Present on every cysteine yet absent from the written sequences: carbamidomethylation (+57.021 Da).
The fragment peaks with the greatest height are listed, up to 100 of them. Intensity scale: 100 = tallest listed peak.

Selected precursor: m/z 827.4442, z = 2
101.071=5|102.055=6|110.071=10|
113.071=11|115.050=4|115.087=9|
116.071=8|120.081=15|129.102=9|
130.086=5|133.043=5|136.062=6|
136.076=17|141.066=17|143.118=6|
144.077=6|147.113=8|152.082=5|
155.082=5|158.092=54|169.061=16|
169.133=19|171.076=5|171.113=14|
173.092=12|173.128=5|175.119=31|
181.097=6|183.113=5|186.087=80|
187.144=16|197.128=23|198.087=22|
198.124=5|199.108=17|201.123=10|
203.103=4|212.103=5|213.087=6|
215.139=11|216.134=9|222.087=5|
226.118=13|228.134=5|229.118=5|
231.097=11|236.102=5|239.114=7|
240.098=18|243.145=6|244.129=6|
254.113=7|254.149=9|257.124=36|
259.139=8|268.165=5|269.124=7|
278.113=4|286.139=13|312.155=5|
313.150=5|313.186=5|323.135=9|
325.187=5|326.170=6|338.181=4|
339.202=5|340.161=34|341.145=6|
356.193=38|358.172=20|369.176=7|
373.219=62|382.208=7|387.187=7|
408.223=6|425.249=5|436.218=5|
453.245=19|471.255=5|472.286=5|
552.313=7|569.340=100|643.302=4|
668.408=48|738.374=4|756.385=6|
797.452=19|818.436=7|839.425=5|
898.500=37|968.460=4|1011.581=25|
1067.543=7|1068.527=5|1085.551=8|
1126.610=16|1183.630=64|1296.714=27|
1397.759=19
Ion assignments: y1 +R = 175.119, y3 +PT = 373.219, y4 +V = 472.286, y5 +P = 569.340, y6 +V = 668.408, y7 +E = 797.452, y8 +T = 898.500, y9 +L = 1011.581, y10 +D = 1126.610, y11 +G = 1183.630, y12 +L = 1296.714, y13 +T = 1397.759, b2 +NA = 186.087, b3 +A = 257.124, b4 +T = 358.172, b5 +L = 471.255, b7 +GD = 643.302, b8 +L = 756.385, b11 +TEV = 1085.551, y2-NH3 = 259.139, y3-NH3 = 356.193, y5-NH3 = 552.313, b2-NH3 = 169.061, b3-H2O = 239.114, b3-NH3 = 240.098, b4-H2O = 340.161, b4-NH3 = 341.145, b5-H2O = 453.245, b8-H2O = 738.374, b9-H2O = 839.425, b10-H2O = 968.460, b11-H2O = 1067.543, b11-NH3 = 1068.527, a2 = 158.092, precursor-H2O^2+ = 818.436, LG-CO internal = 143.118, AT-H2O internal = 155.082, VP-CO internal = 169.133, LG internal = 171.113, AT internal = 173.092, PT-H2O internal = 181.097, TL-CO internal = 187.144, VP internal = 197.128, PT internal = 199.108, DL-CO internal = 201.123, TE-CO internal = 203.103, TE-H2O internal = 213.087, TL internal = 215.139, AAT-H2O internal = 226.118, DL internal = 229.118, TE internal = 231.097, AAT internal = 244.129, LGD internal = 286.139, EVP internal = 326.170, TLGD internal = 387.187, Imm-E = 102.055
Ranking: {"NAATLGDLTEVPVPTR": "99%"}
Elemental formula: C71H120N20O25; Theoretical neutral mass: 1652.8733 Da; Precursor mass error: +0.3 ppm; Explained intensity: 77%; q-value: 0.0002; Protein match: Anion exchange protein (Bma-abts-1, A0A4E9FGV2); Protein positions: 354-369; Residues the ladder does not order: N1-A2, P14-T15

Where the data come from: Sample from Brugia malayi. Sample details: material: microfilariae; time: microfilariae; treatment: PNGase F deglycosylation in 18O water; extract: total tryptic peptides (no enrichment). For digestion, trypsin was used. The mass spectrometer used was Q Exactive, with HCD as the fragmentation method.